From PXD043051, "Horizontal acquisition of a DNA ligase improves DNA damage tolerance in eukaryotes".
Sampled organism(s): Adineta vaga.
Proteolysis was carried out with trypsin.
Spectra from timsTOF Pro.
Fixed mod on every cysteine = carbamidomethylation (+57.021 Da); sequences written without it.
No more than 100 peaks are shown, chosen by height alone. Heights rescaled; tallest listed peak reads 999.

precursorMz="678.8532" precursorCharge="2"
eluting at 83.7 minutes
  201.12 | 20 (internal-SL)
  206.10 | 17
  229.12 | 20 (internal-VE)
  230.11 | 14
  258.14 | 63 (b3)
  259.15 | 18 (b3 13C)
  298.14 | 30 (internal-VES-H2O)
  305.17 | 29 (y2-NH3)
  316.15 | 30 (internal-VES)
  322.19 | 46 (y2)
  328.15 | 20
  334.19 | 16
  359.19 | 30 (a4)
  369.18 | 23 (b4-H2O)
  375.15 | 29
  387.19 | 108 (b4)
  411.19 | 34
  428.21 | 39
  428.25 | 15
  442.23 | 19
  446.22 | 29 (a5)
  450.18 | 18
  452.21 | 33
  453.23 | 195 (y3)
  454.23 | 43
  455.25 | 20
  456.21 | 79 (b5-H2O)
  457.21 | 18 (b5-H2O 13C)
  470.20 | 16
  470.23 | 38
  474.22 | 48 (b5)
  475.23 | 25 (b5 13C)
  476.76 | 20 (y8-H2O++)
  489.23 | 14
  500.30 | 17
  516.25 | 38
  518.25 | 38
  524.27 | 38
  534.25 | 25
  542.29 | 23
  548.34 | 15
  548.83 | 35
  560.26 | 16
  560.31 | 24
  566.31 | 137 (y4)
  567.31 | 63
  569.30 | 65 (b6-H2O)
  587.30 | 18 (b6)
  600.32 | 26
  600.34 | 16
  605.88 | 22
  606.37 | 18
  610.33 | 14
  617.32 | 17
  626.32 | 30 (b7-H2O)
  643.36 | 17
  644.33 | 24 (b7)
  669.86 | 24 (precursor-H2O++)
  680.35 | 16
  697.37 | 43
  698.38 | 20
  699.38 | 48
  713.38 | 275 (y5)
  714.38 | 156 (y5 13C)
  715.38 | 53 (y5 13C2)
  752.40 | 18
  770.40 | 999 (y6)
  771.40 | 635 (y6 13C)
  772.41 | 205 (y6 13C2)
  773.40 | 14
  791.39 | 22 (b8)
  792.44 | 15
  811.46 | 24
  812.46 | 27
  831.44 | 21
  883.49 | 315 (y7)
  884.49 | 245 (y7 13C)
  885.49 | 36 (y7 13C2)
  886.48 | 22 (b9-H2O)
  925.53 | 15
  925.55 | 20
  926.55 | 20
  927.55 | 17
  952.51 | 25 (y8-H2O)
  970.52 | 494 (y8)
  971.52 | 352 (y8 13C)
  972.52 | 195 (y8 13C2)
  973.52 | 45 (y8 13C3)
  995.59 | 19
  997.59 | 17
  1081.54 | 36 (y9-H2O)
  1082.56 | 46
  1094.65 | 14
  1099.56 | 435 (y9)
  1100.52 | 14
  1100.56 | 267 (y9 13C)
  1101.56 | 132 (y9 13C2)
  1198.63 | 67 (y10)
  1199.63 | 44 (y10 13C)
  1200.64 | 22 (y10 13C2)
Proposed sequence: SAVESLGFLMFR
ID confidence: 0.99
Modifications: none | Molecular formula: C62H97N15O17S | Precursor error: +0.8 ppm | Intensity explained: 83% | Precursor neutral mass: 1355.692 Da